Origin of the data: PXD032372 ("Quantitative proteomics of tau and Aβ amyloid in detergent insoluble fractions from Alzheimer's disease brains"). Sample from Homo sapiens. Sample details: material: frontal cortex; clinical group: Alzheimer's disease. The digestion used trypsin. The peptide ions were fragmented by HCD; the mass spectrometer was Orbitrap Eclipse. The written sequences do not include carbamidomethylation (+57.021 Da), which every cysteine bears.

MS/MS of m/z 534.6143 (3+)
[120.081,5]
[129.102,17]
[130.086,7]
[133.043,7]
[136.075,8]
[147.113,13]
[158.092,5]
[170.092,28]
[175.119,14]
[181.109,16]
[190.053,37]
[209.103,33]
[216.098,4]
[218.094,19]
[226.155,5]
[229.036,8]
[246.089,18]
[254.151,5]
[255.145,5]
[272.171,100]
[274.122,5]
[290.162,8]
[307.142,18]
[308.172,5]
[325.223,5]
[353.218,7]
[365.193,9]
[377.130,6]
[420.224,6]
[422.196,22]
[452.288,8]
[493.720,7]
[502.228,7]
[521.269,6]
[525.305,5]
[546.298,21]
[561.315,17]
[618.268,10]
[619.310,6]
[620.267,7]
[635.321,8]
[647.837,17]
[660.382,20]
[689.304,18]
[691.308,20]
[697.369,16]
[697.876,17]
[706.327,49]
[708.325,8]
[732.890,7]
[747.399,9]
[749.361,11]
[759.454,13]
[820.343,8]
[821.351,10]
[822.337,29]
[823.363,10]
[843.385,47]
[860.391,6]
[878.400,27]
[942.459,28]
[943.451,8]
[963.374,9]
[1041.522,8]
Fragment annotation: 175.119 (y1 +R), 546.298 (y6), 706.327 (y7 +C), 843.385 (y8 +H), 422.196 (y8++), 942.459 (y9 +V), 1041.522 (y10 +V), 521.269 (y10++), 647.837 (y13++ +GPV), 697.369 (y14++ +V), 732.890 (y15++ +A), 209.103 (b2 +HA), 308.172 (b3 +V), 365.193 (b4 +G), 561.315 (b6 +PV), 660.382 (b7 +V), 759.454 (b8 +V), 158.092 (y1-NH3), 689.304 (y7-NH3), 290.162 (b3-H2O), 181.109 (a2), 216.098 (internal SAG), 254.151 (internal VGP), 353.218 (internal VGPV), 133.043 (imm C(cam)), 697.876 (y14++ M+1)
First choice: HAVGPVVVHCSAGVGR
Confidence in the match: near certain
Monoisotopic mass: 1600.8256 Da
Mass error: -2.8 ppm
Matched intensity: 45%
Cleavages seen: 10 of 15
Order taken from the database: P5-V6, S11-G15